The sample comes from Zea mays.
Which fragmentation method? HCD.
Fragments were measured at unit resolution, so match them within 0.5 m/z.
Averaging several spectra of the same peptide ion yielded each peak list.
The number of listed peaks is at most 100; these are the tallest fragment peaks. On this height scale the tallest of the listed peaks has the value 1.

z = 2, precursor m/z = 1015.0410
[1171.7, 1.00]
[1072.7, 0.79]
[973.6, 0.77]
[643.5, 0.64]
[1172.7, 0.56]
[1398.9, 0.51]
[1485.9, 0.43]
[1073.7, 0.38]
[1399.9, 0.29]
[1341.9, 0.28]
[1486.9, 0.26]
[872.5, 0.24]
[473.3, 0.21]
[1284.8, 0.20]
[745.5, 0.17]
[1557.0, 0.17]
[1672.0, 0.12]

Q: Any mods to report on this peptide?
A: None.

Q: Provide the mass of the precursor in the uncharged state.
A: Take the m/z, subtract 1.00728, multiply what remains by 2, and you get 2028.067 Da.

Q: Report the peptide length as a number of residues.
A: Number of residues: 20.

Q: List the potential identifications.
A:
#1 MLLDASGGIVVTNDGNAILR [0.99]

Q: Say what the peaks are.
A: b4 (473.3) | y6 (643.5) | b8 (745.5) | y8 (872.5) | y9 (973.6) | y10 (1072.7) | y10 13C (1073.7) | y11 (1171.7) | y11 13C (1172.7) | y12 (1284.8) | y13 (1341.9) | y14 (1398.9) | y14 13C (1399.9) | y15 (1485.9) | y15 13C (1486.9) | y16 (1557.0) | y17 (1672.0)

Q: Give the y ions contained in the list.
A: y6, y8, y9, y10, y11, y12, y13, y14, y15, y16 and y17.

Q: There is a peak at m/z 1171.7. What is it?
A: The ion y11 accounts for m/z 1171.7: the last 11 residues (VVTNDGNAILR), charge 1+.